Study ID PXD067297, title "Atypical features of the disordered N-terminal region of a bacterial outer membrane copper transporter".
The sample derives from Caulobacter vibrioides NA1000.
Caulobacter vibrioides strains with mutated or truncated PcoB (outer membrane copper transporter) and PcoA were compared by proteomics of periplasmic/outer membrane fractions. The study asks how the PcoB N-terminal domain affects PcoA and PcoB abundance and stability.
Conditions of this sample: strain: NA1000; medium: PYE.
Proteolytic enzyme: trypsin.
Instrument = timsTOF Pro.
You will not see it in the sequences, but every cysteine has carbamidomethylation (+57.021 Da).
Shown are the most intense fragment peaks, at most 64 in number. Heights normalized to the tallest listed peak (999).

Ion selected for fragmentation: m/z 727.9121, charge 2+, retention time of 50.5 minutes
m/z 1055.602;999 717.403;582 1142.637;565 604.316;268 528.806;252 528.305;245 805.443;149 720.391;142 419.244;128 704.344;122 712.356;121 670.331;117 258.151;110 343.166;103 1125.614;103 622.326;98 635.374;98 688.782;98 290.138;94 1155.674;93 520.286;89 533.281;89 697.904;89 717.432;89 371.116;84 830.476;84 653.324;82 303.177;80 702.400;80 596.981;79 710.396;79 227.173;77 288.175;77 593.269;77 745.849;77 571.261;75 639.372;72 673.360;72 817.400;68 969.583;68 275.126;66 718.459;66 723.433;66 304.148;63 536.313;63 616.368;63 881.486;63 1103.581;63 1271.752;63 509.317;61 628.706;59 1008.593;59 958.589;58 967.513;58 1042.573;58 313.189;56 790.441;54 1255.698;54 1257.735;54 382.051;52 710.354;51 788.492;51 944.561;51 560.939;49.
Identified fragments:
| m/z | ion |
|---|---|
| 419.244 | y3 +MLR |
| 533.281 | y4 +N |
| 604.316 | y5 +A |
| 717.403 | y6 +L |
| 830.476 | y7 +I |
| 1055.602 | y9 +PQ |
| 528.305 | y9^2+ |
| 1142.637 | y10 +S |
| 1255.698 | y11 +I |
| 313.189 | b3 +AQI |
| 1125.614 | y10-NH3 |
| 720.391 | b7-H2O |
| 227.173 | internal-IL |
| 528.806 | y9^2+ M+1 |
Peptide: AQISPQILANMLR
Match confidence: 99%
Error: +1.5 ppm
Explained intensity: 49%
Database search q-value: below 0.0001
Source protein: DUF2336 domain-containing protein (CCNA_02720, A0A0H3CBC6)
Position in protein: 250-262
Taxon: Caulobacter vibrioides
Neutral mass: 1453.810 Da
Order taken from the database: A1-Q2, P5-Q6, M11-R13